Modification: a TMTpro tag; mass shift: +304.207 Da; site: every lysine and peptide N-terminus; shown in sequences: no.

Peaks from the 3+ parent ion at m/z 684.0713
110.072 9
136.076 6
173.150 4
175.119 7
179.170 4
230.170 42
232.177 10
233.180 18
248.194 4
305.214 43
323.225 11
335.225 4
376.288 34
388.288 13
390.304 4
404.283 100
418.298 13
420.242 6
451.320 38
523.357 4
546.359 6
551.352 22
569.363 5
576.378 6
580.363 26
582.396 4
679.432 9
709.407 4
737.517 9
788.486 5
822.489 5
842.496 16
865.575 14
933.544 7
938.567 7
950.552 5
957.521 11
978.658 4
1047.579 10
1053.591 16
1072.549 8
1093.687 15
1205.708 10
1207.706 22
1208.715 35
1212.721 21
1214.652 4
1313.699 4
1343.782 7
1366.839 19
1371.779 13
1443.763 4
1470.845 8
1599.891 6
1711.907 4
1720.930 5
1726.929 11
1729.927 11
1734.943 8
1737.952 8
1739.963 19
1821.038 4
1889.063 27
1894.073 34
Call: KQIN(deam)DYVEK
Confidence: 99%
Also possible: none
Monoisotopic mass: 2049.1928 Da; Precursor mass error: -0.4 ppm; Bonds covered: 8 of 8; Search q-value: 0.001; From protein: Alpha-1-antitrypsin (SERPINA1, P01009); Position in protein: 179-187; Taxon: Homo sapiens; Order taken from the database: none
Ions assigned:
451.32 y1
580.36 y2
679.43 y3
842.50 y4
957.52 y5
1072.55 y6
1313.70 y8
737.52 b1
865.58 b2
978.66 b3
1093.69 b4
1208.72 b5
1371.78 b6
1470.85 b7
1599.89 b8
1343.78 a6
136.08 Imm-Y
305.21 tag ion

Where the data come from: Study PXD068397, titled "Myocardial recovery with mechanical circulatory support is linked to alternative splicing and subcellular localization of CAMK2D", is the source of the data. Organism of origin: Homo sapiens. Cleaved with trypsin. Instrument = Q Exactive HF-X. Note that fragments of known charge are reported as if singly charged.